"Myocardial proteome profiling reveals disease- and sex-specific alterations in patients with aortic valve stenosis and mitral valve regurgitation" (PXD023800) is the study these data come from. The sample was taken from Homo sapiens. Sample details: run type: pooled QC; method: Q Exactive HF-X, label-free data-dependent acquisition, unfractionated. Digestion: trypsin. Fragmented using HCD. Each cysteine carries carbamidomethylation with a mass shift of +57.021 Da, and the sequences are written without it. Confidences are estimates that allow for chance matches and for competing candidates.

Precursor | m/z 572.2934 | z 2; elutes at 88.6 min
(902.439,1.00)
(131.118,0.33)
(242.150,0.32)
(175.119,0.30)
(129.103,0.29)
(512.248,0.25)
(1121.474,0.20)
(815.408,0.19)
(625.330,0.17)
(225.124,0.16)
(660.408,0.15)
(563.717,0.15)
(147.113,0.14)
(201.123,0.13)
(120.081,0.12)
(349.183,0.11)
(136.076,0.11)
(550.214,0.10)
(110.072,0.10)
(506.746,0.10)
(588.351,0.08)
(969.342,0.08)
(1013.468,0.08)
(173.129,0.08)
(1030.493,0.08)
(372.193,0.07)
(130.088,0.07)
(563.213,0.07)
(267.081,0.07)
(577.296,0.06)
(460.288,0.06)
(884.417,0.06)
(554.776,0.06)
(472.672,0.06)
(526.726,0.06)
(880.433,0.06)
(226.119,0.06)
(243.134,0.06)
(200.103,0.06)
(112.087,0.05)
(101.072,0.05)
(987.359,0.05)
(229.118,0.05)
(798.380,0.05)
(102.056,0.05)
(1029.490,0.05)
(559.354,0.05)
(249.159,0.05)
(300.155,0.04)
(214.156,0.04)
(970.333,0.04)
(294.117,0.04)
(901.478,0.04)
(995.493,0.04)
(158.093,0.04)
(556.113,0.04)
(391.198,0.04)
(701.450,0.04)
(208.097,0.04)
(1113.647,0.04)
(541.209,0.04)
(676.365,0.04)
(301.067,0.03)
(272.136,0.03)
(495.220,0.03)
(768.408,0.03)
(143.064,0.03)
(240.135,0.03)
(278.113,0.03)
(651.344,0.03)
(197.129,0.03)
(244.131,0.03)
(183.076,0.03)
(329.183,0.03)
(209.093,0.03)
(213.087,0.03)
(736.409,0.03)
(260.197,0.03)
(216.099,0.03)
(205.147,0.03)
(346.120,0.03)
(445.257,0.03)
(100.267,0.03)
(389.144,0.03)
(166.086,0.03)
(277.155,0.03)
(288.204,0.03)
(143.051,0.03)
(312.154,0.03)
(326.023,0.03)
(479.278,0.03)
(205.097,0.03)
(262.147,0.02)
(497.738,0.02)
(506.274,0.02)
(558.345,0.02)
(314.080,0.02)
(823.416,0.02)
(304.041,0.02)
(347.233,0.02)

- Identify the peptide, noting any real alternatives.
  LQSW[Trp->Kynurenin]LYSSR
Reliability: 90%

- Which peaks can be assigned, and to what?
  101.072 [Q immonium], 112.087 [R-NH3 immonium], 136.076 [Y immonium], 158.093 [y1-NH3], 175.119 [y1], 214.156 [a2], 216.099 [int. QS], 225.124 [b2-NH3], 242.150 [b2], 249.159 [int. LY-CO], 277.155 [int. LY], 278.113 [int. SW[Trp->Kynurenin]], 312.154 [b3-NH3], 329.183 [b3], 349.183 [y3], 391.198 [int. SW[Trp->Kynurenin]L], 495.220 [y4-NH3], 506.746 [y8-H2O(2+)], 512.248 [y4], 625.330 [y5], 798.380 [y6-NH3], 815.408 [y6], 902.439 [y7], 1013.468 [y8-NH3], 1030.493 [y8]

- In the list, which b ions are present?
  b2 and b3.